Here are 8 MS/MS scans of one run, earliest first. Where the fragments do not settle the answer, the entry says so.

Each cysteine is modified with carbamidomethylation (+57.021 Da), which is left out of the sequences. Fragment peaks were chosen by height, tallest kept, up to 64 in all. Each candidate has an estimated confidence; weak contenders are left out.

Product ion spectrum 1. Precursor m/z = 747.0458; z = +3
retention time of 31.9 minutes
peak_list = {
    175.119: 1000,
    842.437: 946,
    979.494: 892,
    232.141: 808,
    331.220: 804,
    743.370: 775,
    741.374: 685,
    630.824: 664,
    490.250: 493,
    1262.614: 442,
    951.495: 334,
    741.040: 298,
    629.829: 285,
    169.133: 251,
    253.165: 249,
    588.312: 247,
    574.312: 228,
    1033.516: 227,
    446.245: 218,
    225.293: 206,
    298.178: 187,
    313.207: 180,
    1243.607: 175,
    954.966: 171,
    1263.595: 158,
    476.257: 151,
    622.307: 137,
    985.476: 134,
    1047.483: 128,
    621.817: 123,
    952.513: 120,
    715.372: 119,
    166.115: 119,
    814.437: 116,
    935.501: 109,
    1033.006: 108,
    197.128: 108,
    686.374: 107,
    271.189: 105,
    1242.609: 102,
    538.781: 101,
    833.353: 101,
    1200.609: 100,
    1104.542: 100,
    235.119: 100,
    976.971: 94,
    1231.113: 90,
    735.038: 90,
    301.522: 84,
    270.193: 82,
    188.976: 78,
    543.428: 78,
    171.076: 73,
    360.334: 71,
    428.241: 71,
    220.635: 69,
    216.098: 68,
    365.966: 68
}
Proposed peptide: LRESGAEVHPVTLTGMDDRR
Match probability: 90%
Calculated monoisotopic mass: 2238.1175 Da; Residues whose order the peaks leave open: L1-R2, E3-E7, T12-D17
Fragment assignments: 166.12 [y2 2+]; 169.13 [int. PV-CO]; 175.12 [y1]; 197.13 [int. PV]; 216.10 [int. SGA]; 235.12 [int. HP]; 253.17 [b2-NH3]; 270.19 [b2]; 298.18 [int. PVT]; 313.21 [y2-H2O]; 331.22 [y2]; 428.24 [y3-H2O]; 446.25 [y3]; 490.25 [b9 2+]; 538.78 [b10 2+]; 588.31 [b11 2+]; 621.82 [y11-H2O 2+]; 622.31 [y11-NH3 2+]; 629.83 [b12-H2O 2+]; 630.82 [y11 2+]; 686.37 [b13-H2O 2+]; 715.37 [a7]; 741.04 [precursor-H2O 3+]; 741.37 [precursor-NH3 3+]; 743.37 [b7]; 833.35 [y7-NH3]; 842.44 [b8]; 954.97 [b18 2+]; 976.97 [y18-NH3 2+]; 979.49 [b9]; 985.48 [y18 2+]; 1033.01 [b19 2+]; 1033.52 [b19 2+ 13C]; 1047.48 [y9-NH3]; 1243.61 [y11-NH3]

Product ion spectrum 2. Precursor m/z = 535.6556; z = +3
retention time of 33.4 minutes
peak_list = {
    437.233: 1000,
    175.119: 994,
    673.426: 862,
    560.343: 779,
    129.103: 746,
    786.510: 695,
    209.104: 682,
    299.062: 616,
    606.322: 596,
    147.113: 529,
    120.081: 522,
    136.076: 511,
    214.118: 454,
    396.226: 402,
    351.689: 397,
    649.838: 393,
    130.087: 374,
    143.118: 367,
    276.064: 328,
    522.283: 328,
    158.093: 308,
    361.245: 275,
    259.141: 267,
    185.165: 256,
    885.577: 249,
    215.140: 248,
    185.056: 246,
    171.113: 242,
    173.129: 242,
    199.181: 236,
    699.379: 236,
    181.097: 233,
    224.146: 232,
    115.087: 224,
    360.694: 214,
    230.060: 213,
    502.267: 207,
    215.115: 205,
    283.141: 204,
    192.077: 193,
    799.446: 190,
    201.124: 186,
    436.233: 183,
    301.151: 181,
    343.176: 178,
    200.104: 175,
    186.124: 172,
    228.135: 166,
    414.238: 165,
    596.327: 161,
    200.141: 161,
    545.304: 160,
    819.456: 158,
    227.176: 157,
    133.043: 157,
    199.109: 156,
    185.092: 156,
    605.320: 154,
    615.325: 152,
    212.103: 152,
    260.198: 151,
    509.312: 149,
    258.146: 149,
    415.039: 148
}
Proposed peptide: AHKGQPTVILAQTIK
Match probability: 99%
Calculated monoisotopic mass: 1603.9410 Da; Protein's organism: Streptomyces peucetius; Residues whose order the peaks leave open: A1-H2, K3-Q5, P6-T7, A11-Q12
Fragment assignments: 129.10 [y1-H2O]; 130.09 [y1-NH3]; 147.11 [y1]; 209.10 [b2]; 260.20 [y2]; 283.14 [int. GQP]; 301.15 [int. AQT]; 351.69 [b7-H2O 2+]; 360.69 [b7 2+]; 361.25 [y3]; 414.24 [int. LAQT]; 522.28 [b5]; 560.34 [y5]; 673.43 [y6]; 786.51 [y7]; 819.46 [b8]; 885.58 [y8]

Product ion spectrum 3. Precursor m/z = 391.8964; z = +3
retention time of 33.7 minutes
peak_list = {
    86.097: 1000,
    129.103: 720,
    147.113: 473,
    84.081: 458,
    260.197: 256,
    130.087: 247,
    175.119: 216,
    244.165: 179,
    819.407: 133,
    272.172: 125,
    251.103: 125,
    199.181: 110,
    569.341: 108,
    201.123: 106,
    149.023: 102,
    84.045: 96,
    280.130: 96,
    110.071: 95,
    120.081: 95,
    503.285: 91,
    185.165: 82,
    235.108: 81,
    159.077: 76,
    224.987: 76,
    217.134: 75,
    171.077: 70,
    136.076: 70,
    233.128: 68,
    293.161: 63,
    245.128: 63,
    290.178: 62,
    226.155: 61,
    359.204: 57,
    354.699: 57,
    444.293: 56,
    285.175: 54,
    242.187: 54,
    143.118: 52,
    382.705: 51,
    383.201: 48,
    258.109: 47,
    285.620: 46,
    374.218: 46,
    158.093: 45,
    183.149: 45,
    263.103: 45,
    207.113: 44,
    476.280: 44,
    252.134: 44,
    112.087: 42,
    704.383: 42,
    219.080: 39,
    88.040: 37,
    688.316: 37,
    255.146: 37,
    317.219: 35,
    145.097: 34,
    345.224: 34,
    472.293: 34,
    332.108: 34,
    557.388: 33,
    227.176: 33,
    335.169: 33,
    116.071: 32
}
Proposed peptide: ILKDLDTDIK
Match probability: 99%
Calculated monoisotopic mass: 1172.6653 Da; Protein's organism: Streptomyces peucetius; Residues whose order the peaks leave open: L5-D8
Fragment assignments: 84.08 [imm. K-NH3]; 86.10 [imm. L/I]; 88.04 [imm. D]; 129.10 [y1-H2O]; 130.09 [y1-NH3]; 147.11 [y1]; 199.18 [a2]; 227.18 [b2]; 242.19 [y2-H2O]; 260.20 [y2]; 332.11 [int. DTD]; 704.38 [y6]; 819.41 [y7]

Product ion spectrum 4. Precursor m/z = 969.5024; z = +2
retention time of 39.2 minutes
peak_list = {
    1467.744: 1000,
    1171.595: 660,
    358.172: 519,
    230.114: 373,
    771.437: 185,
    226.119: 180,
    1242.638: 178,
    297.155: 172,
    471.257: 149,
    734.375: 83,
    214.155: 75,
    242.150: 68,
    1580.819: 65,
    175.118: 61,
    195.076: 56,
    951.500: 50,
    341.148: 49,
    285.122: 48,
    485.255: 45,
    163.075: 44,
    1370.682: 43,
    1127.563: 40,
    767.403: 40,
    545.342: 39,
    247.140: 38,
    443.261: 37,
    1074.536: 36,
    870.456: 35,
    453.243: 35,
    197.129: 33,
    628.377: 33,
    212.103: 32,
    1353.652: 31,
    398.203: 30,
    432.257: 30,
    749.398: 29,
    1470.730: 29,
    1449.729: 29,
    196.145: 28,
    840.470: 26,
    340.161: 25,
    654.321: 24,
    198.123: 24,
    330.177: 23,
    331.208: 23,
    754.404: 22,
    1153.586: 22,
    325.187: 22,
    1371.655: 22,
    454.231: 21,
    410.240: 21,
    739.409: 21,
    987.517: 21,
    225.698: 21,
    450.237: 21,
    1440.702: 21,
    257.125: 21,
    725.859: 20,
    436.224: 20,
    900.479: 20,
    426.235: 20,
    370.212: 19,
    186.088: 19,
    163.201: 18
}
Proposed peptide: TQQLPQAPSSEPELTGVR
Match probability: 99%
Calculated monoisotopic mass: 1936.9854 Da; Residues whose order the peaks leave open: T1-Q2, P12-E13, G16-V17
Fragment assignments: 175.12 [y1]; 198.12 [int. PQ-CO]; 212.10 [b2-H2O]; 214.16 [int. QL-CO]; 226.12 [int. PQ]; 230.11 [b2]; 242.15 [int. QL]; 257.13 [int. QQ]; 297.16 [int. PQA]; 330.18 [a3]; 331.21 [y3]; 340.16 [b3-H2O]; 341.15 [b3-NH3]; 358.17 [b3]; 370.21 [int. QQL]; 410.24 [int. LPQA]; 432.26 [y4]; 443.26 [a4]; 453.24 [b4-H2O]; 454.23 [b4-NH3]; 471.26 [b4]; 485.26 [y9-H2O 2+]; 545.34 [y5]; 725.86 [y14-NH3 2+]; 734.38 [y14 2+]; 739.41 [a7]; 749.40 [b7-H2O]; 754.40 [y7-NH3]; 767.40 [b7]; 771.44 [y7]; 900.48 [y8]; 951.50 [b9]; 987.52 [y9]; 1074.54 [y10]; 1153.59 [y11-H2O]; 1171.60 [y11]; 1242.64 [y12]; 1353.65 [y13-NH3]; 1370.68 [y13]; 1449.73 [y14-H2O]; 1467.74 [y14]; 1580.82 [y15]

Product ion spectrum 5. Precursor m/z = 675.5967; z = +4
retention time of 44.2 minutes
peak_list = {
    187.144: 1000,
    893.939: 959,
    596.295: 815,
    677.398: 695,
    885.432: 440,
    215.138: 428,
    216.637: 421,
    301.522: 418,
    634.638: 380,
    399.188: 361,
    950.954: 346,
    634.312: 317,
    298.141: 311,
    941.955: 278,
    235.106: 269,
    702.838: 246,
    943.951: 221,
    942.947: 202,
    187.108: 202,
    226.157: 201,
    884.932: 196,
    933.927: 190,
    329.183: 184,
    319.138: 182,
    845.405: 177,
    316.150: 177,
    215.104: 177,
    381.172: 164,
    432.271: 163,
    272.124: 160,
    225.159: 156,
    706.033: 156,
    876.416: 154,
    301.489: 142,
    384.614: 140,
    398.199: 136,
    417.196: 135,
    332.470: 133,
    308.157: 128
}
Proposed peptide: LGVDSLTINPGLDESRPTESADTRR
Match probability: 60%
Fragment assignments: 216.64 [y3 2+]; 272.12 [int. GVD]; 298.14 [int. DSL-H2O]; 316.15 [int. DSL]; 329.18 [int. TIN]; 417.20 [int. DSLT]; 432.27 [y3]; 596.30 [y16 3+]; 634.31 [y17 3+]; 702.84 [y12 2+]; 845.41 [y15 2+]; 884.93 [y16-H2O 2+]; 885.43 [y16-NH3 2+]; 893.94 [y16 2+]; 941.96 [y17-H2O 2+]; 950.95 [y17 2+]

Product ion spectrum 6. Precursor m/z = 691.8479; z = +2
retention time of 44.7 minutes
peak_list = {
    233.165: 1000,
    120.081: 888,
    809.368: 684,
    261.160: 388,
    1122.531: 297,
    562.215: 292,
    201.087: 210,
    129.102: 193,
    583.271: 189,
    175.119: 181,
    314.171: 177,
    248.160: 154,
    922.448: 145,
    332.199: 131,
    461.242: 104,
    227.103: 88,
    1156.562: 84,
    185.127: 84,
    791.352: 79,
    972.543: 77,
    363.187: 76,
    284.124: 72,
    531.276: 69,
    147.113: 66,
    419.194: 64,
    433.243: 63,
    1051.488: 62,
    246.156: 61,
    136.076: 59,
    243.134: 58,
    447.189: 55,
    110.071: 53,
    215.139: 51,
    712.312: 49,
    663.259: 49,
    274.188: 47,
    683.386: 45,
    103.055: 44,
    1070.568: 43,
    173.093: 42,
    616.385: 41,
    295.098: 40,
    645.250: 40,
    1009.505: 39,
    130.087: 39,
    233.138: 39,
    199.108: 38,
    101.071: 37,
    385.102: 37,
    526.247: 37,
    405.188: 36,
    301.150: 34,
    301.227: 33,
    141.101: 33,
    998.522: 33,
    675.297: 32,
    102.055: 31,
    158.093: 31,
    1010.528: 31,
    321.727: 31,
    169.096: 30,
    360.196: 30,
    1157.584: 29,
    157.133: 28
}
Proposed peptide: FIAELPEGYDTK
Match probability: 99%
Calculated monoisotopic mass: 1381.6765 Da; Residues whose order the peaks leave open: F1-I2
Fragment assignments: 102.06 [imm. E]; 120.08 [imm. F]; 129.10 [y1-H2O]; 130.09 [y1-NH3]; 136.08 [imm. Y]; 147.11 [y1]; 157.13 [int. IA-CO]; 173.09 [int. AE-CO]; 185.13 [int. IA]; 199.11 [int. PE-CO]; 201.09 [int. AE]; 215.14 [int. EL-CO]; 227.10 [int. PE]; 233.17 [a2]; 243.13 [int. EL]; 248.16 [y2]; 261.16 [b2]; 284.12 [int. PEG]; 314.17 [int. IAE]; 332.20 [b3]; 363.19 [y3]; 405.19 [y7 2+]; 433.24 [a4]; 447.19 [int. PEGY]; 461.24 [b4]; 526.25 [y4]; 562.22 [int. PEGYD]; 583.27 [y5]; 663.26 [int. PEGYDT]; 712.31 [y6]; 791.35 [y7-H2O]; 809.37 [y7]; 922.45 [y8]; 1051.49 [y9]; 1122.53 [y10]

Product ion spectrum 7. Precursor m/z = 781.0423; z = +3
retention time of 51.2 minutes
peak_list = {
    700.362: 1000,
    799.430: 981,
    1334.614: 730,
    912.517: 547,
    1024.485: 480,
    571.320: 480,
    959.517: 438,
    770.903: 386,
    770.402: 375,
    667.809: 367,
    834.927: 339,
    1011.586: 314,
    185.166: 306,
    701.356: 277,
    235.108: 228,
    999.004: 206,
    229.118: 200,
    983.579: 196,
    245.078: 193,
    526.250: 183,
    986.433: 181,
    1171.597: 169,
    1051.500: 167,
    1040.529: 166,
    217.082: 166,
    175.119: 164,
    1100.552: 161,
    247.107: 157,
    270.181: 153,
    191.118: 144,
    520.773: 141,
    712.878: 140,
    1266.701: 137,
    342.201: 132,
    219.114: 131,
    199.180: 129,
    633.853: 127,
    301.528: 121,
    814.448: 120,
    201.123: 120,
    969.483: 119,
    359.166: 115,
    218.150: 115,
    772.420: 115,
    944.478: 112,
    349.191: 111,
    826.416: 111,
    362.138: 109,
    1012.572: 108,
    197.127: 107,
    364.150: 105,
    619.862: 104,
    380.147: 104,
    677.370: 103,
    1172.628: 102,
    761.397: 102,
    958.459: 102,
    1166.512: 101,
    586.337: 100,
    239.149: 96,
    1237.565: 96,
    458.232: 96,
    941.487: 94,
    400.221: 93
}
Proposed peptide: VRVSEEPKDLLSADEYTDFAG
Match probability: 90%
Calculated monoisotopic mass: 2340.1121 Da; Residues whose order the peaks leave open: V1-E5, P7-D9, Y16-D18, F19-G21
Fragment assignments: 239.15 [b2-NH3]; 342.20 [int. DLL]; 364.15 [int. TDF]; 380.15 [int. YTD]; 520.77 [b9 2+]; 571.32 [b5]; 633.85 [b11 2+]; 677.37 [b12 2+]; 700.36 [b6]; 712.88 [b13 2+]; 761.40 [b14-H2O 2+]; 770.40 [b14 2+]; 770.90 [b14 2+ 13C]; 826.42 [b15-NH3 2+]; 834.93 [b15 2+]; 958.46 [b17-NH3 2+]; 1024.49 [b18 2+]; 1040.53 [b9]; 1266.70 [b11]

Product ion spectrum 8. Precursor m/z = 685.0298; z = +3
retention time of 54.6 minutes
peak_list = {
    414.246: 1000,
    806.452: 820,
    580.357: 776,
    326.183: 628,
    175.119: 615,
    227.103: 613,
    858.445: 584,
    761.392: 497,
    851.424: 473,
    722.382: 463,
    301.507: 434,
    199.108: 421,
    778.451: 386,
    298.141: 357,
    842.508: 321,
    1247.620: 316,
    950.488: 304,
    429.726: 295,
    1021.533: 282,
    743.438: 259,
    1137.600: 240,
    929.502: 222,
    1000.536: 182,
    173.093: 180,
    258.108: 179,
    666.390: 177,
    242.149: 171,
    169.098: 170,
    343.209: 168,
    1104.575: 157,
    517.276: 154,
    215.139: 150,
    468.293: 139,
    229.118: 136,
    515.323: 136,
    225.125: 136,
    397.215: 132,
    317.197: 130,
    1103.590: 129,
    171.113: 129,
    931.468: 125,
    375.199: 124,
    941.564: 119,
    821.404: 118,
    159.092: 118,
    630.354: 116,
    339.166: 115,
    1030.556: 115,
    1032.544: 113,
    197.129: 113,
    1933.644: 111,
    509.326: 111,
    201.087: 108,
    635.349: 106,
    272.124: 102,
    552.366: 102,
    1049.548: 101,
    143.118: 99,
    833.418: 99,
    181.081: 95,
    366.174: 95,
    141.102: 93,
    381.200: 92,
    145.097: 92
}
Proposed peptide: LRAPAAPEPEAVESFLAER
Match probability: 99%
Calculated monoisotopic mass: 2052.0640 Da; Residues whose order the peaks leave open: L1-A5, P7-E8, P9-E10, F15-L16, A17-E18
Fragment assignments: 175.12 [y1]; 298.14 [int. APE]; 375.20 [y3]; 509.33 [b5]; 552.37 [a6]; 580.36 [b6]; 635.35 [y5]; 722.38 [y6]; 778.45 [a8]; 806.45 [b8]; 833.42 [y7-H2O]; 851.42 [y7]; 931.47 [b18-NH3 2+]; 950.49 [y8]; 1021.53 [y9]; 1032.54 [b10]; 1103.59 [b11]; 1247.62 [y11]

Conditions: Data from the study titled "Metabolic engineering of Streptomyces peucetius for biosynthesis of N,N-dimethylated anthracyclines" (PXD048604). Sample: Streptomyces peucetius subsp. caesius. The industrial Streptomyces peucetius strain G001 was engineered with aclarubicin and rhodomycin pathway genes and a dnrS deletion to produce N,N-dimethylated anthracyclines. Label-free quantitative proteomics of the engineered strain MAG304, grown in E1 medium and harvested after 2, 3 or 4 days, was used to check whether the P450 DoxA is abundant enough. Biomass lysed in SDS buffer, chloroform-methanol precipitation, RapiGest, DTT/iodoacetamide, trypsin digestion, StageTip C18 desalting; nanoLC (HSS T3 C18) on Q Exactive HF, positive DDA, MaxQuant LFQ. enzyme=trypsin. Instrument used: Q Exactive HF. Fragmentation used: HCD.